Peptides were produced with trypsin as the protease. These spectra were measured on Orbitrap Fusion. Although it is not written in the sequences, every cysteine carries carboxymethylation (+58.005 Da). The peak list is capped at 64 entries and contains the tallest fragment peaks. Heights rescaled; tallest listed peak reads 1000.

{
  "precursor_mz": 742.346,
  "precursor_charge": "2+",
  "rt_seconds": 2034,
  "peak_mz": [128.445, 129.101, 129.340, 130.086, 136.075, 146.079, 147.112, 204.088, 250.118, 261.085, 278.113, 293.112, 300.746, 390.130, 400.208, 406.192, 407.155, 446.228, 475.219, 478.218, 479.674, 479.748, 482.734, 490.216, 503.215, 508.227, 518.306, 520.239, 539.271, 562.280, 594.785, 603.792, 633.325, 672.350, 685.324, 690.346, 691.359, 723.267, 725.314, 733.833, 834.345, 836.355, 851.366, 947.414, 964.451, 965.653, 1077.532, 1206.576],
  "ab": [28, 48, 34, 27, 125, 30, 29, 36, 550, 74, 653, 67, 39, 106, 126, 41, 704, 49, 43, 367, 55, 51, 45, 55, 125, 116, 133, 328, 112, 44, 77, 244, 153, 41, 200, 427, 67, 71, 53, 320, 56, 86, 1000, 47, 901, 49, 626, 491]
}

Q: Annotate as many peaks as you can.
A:
ion	m/z
y1	147.11
y4	518.31
y6	690.35
y8	964.45
y8++	482.73
y9	1077.53
y9++	539.27
y10	1206.58
y10++	603.79
y11++	685.32
b2	278.11
b3	407.16
b4	520.24
b5	633.33
b7	851.37
y1-H2O	129.10
y1-NH3	130.09
y8-NH3	947.41
y10-H2O++	594.79
b2-NH3	261.09
b3-NH3	390.13
b4-NH3	503.22
a2	250.12
precursor-NH3++	733.83
YE internal	293.11
Imm-Y	136.08

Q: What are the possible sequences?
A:
  NYELLCGDNTRK: 99%

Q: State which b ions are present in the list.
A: b2, b3, b4, b5 and b7.

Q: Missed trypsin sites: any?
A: 1 (after R11).

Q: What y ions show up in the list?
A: y1, y4, y6, y8, y9, y10 and y11.